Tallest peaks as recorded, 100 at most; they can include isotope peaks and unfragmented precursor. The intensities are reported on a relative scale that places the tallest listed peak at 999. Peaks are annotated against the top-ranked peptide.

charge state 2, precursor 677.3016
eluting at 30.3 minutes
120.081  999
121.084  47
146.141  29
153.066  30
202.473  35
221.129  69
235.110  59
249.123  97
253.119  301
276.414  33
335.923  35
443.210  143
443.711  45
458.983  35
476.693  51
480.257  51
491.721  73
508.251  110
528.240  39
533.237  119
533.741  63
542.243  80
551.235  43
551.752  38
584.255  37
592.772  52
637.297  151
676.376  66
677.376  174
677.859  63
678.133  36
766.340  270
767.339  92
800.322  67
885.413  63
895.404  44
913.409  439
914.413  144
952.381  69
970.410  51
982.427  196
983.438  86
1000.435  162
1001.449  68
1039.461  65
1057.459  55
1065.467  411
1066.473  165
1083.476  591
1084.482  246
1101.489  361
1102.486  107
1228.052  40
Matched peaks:
m/z 120.081: F immonium
m/z 121.084: F immonium iso1
m/z 221.129: internal TF-CO
m/z 235.110: y2-H2O
m/z 249.123: internal TF
m/z 253.119: y2
m/z 480.257: a5
m/z 491.721: b9-H2O^2
m/z 508.251: b5
m/z 542.243: b10-H2O^2
m/z 637.297: b6
m/z 766.340: b7
m/z 767.339: b7 iso1
m/z 885.413: a8
m/z 895.404: b8-H2O
m/z 913.409: b8
m/z 914.413: b8 iso1
m/z 982.427: b9-H2O
m/z 983.438: b9-H2O iso1
m/z 1000.435: b9
m/z 1083.476: b10-H2O
m/z 1084.482: b10-H2O iso1
m/z 1101.489: b10
m/z 1102.486: b10 iso1
Top hit: LGEAHEEFSTFS
Conf.: very high, 99%
Modifications: none
Formula: C60H84N14O22
Calculated monoisotopic mass: 1352.5885 Da
Intensity explained: 69%
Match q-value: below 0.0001
From protein: Uncharacterized protein (FEAC_07730, A0A0D8FWN4)
Location: 313-324
Organism: Ferrimicrobium acidiphilum
Cleavage: one end was not made by the enzyme
Residues the ladder does not order: L1-H5, F11-S12

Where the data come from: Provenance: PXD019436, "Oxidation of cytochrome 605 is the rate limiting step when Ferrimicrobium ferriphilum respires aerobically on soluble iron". Source organism: Ferrimicrobium acidiphilum DSM 19497. The proteins had been digested by trypsin. Precursors were fragmented using HCD; instrument: Orbitrap Fusion.